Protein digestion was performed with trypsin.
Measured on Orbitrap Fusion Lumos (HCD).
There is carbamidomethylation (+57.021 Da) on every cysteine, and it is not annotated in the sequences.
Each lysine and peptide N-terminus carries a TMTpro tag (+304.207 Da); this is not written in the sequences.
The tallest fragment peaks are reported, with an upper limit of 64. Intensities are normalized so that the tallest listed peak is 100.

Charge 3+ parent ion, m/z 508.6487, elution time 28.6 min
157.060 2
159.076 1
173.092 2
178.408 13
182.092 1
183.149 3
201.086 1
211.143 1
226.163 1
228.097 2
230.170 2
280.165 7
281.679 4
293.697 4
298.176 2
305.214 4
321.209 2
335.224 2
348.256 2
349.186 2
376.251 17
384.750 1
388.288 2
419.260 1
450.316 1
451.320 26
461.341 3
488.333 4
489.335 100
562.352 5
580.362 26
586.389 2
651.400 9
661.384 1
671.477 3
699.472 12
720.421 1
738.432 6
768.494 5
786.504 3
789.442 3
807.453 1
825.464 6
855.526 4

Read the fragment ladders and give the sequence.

Taking the precursor at m/z 508.6487 with its charge of 3+, we get a neutral mass of 1522.924 Da.

y series (read from the C-terminus; start 19.018, water plus a proton):
y1 451.320: +432.302 = K(+304.21)
y2 580.362: +129.042 = E
y3 651.400: +71.038 = A
y4 738.432: +87.032 = S
y5 825.464: +87.032 = S
End of the y ladder to MH+: 698.47 = unidentified residues

b-ion ladder, read starting at the N-terminus, from a single proton (1.007):
b1 376.251: +375.244 = A with the terminal +304.21
b2 489.335: +113.084 = L/I
b3 586.389: +97.054 = P
b4 699.472: +113.083 = L/I
b5 786.504: +87.032 = S

The peptide ALPLSSAEK is the match, with a theoretical mass of 1522.922 Da. Telling L from I takes more than these masses.

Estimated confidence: 99%
Fragment matches: y1+ at 451.320; y1++ at 226.163; y2+ at 580.362; y3+ at 651.400; y4+ at 738.432; y5+ at 825.464; b1+ at 376.251; b2+ at 489.335; b3+ at 586.389; b4+ at 699.472; b5+ at 786.504; y2-H2O+ at 562.352; y2-H2O++ at 281.679; y4-H2O+ at 720.421; y5-H2O+ at 807.453; b5-H2O+ at 768.494; b6-H2O+ at 855.526; a1+ at 348.256; a2+ at 461.341; a4+ at 671.477; int(SA) at 159.076; int(AE-CO) at 173.092; int(LP-CO) at 183.149; int(AE) at 201.086; int(LP) at 211.143; int(PLS-H2O) at 280.165; int(PLS) at 298.176; tag ion at 305.214